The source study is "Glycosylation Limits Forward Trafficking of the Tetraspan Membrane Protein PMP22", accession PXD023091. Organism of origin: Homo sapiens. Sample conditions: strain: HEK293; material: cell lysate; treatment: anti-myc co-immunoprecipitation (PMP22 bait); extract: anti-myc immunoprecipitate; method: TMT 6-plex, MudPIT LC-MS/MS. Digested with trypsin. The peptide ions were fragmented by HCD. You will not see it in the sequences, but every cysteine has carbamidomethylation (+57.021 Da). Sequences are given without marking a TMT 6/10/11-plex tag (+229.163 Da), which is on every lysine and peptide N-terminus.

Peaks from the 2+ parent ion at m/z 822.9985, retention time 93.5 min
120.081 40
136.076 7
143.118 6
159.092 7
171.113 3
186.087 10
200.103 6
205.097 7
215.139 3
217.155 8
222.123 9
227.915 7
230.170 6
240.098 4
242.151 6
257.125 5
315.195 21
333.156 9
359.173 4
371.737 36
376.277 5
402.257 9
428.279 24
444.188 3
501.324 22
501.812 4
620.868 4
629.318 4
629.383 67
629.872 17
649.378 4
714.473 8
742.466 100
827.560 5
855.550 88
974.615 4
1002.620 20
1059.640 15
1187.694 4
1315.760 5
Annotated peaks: y2 217.155, b2 402.257, b3 501.324, b4 629.383, b5 742.466, b6 855.550, b7 1002.620, b8 1059.640, b9 1187.694, b11 1315.760, a5 714.473, a6 827.560, int. AV-CO 143.118, int. AV 171.113, int. GQ 186.087, int. QA 200.103, int. FG 205.097, int. QL 242.151, int. GQA 257.125, int. FGQ 333.156, Imm-F 120.081, cleaved tag 230.170
Assignment: TAVQLLFGQAGLVV
P(correct): 99%
Modified residues: only the fixed ones
Calculated monoisotopic mass: 1643.9813 Da
Intensity explained: 73%
Backbone bonds with an ion: 10 of 13
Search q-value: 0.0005
Taxon: Homo sapiens
Measured neutral mass: 1643.982 Da
Cleavage: one end was not made by the enzyme
Order not shown by the fragments: T1-A2, A10-G11